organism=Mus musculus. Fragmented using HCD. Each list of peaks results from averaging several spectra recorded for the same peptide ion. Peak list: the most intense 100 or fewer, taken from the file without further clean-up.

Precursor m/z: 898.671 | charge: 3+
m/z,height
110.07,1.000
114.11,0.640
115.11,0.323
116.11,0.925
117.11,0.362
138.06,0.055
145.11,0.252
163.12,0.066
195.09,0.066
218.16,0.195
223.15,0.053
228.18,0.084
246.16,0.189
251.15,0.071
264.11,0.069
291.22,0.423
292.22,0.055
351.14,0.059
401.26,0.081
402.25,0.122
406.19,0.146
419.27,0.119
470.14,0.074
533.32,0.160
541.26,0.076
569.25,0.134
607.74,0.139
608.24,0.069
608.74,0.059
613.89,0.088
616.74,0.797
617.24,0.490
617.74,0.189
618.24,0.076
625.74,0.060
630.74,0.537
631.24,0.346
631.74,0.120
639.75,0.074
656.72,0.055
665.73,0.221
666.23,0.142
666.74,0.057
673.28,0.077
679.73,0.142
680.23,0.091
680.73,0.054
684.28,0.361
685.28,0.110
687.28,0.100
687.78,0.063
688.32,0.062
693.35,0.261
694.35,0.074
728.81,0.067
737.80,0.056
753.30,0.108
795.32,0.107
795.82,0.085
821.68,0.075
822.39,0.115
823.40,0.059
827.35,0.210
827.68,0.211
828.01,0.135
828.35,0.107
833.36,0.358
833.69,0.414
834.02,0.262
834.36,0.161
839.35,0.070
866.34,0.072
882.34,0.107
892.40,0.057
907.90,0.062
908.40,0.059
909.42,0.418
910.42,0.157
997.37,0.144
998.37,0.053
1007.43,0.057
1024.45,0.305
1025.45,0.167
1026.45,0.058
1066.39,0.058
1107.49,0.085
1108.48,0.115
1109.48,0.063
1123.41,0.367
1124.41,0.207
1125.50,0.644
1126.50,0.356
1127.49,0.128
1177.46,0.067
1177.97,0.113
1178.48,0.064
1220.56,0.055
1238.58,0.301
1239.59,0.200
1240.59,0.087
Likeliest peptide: [+144.1021]-TC[+57.0215]YDS[+79.9663]EDS[+79.9663]GHLTDSEC[+57.0215]NQK[+144.1021]
Assignment confidence: confident
Chemical formula: C95[13C]6H158N28[15N]2O48P2S2 | Calculated mass: 2692.9903 Da | Explained intensity: 58% | Cleavages seen: 14 of 18 | Protein match: Ubiquitin carboxyl-terminal hydrolase 54 (Usp54, Q8BL06)
Peak labels:
110.07	imm H
116.11	reporter ion
1125.50	y8
114.11	reporter ion
291.22	y1
909.42	y6
117.11	reporter ion
684.28	b4
1126.50	y8 isotope
115.11	reporter ion
1024.45	y7
1238.58	y9
693.35	y4
145.11	intact tag
1239.59	y9 isotope
218.16	a1
246.16	b1
1025.45	y7 isotope
533.32	y3
910.42	y6 isotope
406.19	b2
997.37	b7-H3PO4
679.73	b10-H3PO4 2+
569.25	b3
1127.49	y8 2nd isotope
402.25	y2-NH3
419.27	y2
822.39	y5
1108.48	y8-NH3
685.28	b4 isotope
753.30	b5-H3PO4
882.34	b6-H3PO4
680.23	b10-H3PO4 2+ isotope
1240.59	y9 2nd isotope
1107.49	y8-H2O
401.26	y2-H2O
541.26	a3
694.35	y4 isotope
251.15	HL internal
195.09	GH internal
1109.48	y8-NH3 isotope
688.32	y10 2+
823.40	y5 isotope
1026.45	y7 2nd isotope
892.40	y6-NH3
1007.43	y7-NH3
292.22	y1 isotope
1220.56	y9-H2O
680.73	b10-H3PO4 2+ 2nd isotope
998.37	b7-H3PO4 isotope
223.15	HL-CO internal